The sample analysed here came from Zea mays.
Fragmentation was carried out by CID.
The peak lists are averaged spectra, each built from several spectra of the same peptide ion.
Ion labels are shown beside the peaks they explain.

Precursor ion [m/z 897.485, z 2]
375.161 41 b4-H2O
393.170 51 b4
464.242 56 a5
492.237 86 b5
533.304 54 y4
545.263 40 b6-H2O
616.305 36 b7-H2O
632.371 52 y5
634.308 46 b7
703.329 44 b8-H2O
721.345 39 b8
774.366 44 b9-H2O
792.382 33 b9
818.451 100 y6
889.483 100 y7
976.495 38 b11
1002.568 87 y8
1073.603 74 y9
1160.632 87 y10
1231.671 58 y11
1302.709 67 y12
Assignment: ASSFVAASALAWVC(cam)LLK - very high
Mods: carbamidomethylation on C14
Formula: C83H132N20O22S
Calculated monoisotopic mass: 1792.9546 Da